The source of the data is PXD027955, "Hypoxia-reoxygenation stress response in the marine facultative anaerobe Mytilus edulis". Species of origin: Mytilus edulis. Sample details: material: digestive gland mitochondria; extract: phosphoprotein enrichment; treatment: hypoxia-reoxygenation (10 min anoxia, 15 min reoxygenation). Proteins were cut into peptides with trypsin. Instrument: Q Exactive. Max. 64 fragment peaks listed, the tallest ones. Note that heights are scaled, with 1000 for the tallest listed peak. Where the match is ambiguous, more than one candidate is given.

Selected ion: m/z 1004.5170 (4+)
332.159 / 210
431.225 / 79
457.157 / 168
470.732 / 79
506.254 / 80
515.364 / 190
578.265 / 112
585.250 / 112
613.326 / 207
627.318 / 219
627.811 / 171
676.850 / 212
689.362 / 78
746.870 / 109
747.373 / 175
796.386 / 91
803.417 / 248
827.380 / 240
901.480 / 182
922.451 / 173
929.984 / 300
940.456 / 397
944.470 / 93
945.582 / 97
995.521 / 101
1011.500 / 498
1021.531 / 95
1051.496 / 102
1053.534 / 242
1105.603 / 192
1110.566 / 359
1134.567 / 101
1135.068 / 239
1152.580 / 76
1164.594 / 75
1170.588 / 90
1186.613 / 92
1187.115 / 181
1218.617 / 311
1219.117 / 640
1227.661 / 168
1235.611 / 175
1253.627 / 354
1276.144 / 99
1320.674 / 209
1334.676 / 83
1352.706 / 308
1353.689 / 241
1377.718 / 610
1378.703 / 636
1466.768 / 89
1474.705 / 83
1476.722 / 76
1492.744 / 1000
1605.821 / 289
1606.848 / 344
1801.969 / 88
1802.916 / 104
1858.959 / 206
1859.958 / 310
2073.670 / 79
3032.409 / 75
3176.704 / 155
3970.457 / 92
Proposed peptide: ELPDEDKIELAVINPAYVM(ox)GPVIN(deam)GSQC(cam)TSLEIVKR
Estimated probability: 90%
Alternatives: -
Modifications: oxidation on M19, deamidation on N24 and carbamidomethylation on C28 | Elemental formula: C175H288N44O59S2 | Calculated mass: 4014.0330 Da | Mass error: +1.5 ppm | Source protein: NAD-dependent epimerase/dehydratase domain-containing protein (MEDL_32712, A0A8S3SEA7) | Observed mass: 4014.039 Da
Labelled peaks:
332.159 / 210 = PAY internal
431.225 / 79 = ?
457.157 / 168 = PDED internal
470.732 / 79 = b8^2+
506.254 / 80 = ?
515.364 / 190 = y4
578.265 / 112 = PAYVM(ox) internal
585.250 / 112 = PDEDK internal
613.326 / 207 = ?
627.318 / 219 = b11^2+
627.811 / 171 = ?
676.850 / 212 = b12^2+
689.362 / 78 = y12^2+
746.870 / 109 = y13^2+
747.373 / 175 = y13^2+ iso1
796.386 / 91 = ?
803.417 / 248 = y14^2+
827.380 / 240 = b7
901.480 / 182 = y16^2+
922.451 / 173 = b8-18
929.984 / 300 = y17^2+
940.456 / 397 = b8
944.470 / 93 = ?
945.582 / 97 = y8
995.521 / 101 = ?
1011.500 / 498 = ?
1021.531 / 95 = ?
1051.496 / 102 = b9-18
1053.534 / 242 = ?
1105.603 / 192 = y9
1110.566 / 359 = ?
1134.567 / 101 = y20^2+
1135.068 / 239 = y20^2+ iso1
1152.580 / 76 = ?
1164.594 / 75 = b10-18
1170.588 / 90 = ?
1186.613 / 92 = y22-64^2+
1187.115 / 181 = y22-64^2+ iso1
1218.617 / 311 = y22^2+
1219.117 / 640 = y22^2+ iso1
1227.661 / 168 = ?
1235.611 / 175 = b11-18
1253.627 / 354 = b11
1276.144 / 99 = ?
1320.674 / 209 = y11
1334.676 / 83 = b12-18
1352.706 / 308 = b12
1353.689 / 241 = ?
1377.718 / 610 = y12
1378.703 / 636 = ?
1466.768 / 89 = ?
1474.705 / 83 = y13-18
1476.722 / 76 = ?
1492.744 / 1000 = y13
1605.821 / 289 = y14
1606.848 / 344 = ?
1801.969 / 88 = y16
1802.916 / 104 = ?
1858.959 / 206 = y17
1859.958 / 310 = y17 iso1
2073.670 / 79 = ?
3032.409 / 75 = ?
3176.704 / 155 = ?
3970.457 / 92 = ?